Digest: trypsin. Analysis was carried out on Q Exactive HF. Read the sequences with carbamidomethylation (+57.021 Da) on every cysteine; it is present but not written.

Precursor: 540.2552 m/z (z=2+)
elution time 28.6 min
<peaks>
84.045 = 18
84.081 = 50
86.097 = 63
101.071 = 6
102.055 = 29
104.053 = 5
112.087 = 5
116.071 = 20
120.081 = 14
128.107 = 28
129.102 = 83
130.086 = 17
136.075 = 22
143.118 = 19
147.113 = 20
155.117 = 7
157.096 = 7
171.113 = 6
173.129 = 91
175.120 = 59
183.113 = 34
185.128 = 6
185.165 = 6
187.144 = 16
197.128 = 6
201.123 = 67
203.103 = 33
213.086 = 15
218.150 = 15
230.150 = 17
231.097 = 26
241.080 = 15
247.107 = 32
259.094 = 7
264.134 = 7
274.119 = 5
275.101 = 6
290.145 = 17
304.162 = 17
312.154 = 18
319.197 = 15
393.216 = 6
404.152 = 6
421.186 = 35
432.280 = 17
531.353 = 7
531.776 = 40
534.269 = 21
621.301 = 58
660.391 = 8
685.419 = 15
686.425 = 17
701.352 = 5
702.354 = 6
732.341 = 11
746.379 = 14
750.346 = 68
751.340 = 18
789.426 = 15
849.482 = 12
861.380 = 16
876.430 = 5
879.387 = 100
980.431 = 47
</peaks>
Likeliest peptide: VTEESLMDR
Assignment confidence: 99%
Close rivals: -
PTMs: none | Calculated monoisotopic mass: 1078.4965 Da | Precursor mass error: -0.6 ppm | Cleavages seen: 8 of 8 | Measured neutral mass: 1078.496 Da | Order taken from the database: none
Identified fragments: 879.387 (y7+) | 173.129 (a2+) | 750.346 (y6+) | 201.123 (b2+) | 86.097 (Imm-L/I) | 175.120 (y1+) | 621.301 (y5+) | 980.431 (y8+) | 421.186 (y3+) | 183.113 (b2-H2O+) | 203.103 (internal TE-CO) | 102.055 (Imm-E) | 231.097 (internal TE) | 534.269 (y4+) | 312.154 (b3-H2O+) | 84.045 (Imm-E-H2O) | 290.145 (y2+) | 861.380 (y7-H2O+) | 213.086 (internal TE-H2O) | 241.080 (internal EE-H2O) | 259.094 (internal EE) | 104.053 (Imm-M) | 112.087 (Imm-R-NH3)